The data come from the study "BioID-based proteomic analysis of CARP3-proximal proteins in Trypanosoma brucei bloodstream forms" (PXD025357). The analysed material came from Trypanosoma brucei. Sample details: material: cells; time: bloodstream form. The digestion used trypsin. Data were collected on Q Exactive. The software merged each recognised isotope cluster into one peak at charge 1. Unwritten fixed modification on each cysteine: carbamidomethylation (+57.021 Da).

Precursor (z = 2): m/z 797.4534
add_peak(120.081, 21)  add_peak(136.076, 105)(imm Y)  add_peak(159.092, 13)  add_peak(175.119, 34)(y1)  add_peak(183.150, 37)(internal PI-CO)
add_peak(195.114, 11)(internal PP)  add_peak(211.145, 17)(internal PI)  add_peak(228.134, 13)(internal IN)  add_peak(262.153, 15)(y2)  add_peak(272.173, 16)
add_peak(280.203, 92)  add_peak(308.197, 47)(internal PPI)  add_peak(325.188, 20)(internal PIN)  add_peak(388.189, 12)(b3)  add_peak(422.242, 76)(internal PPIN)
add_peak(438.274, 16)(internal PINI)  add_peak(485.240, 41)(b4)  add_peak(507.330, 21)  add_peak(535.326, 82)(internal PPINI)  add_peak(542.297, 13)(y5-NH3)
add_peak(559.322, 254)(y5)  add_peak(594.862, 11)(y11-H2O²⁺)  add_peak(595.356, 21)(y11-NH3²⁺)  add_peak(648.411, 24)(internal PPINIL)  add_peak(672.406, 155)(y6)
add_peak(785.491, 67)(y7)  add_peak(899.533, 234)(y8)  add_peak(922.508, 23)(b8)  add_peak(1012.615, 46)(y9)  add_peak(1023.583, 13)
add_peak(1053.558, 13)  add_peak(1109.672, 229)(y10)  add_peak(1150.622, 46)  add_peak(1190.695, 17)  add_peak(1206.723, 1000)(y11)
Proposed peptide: (pyro)-QLYPPINILPSLSR
Posterior probability: 99%
Calculated mass: 1592.8926 Da; Precursor error: -0.2 ppm; Backbone bonds with an ion: 9 of 13; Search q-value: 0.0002; From protein: Vacuolar proton pump subunit B (Tb11.01.3560, Q383B1); Residues: 371-384; Organism: Trypanosoma brucei; Residues the ladder does not order: Q1-Y3, P10-L12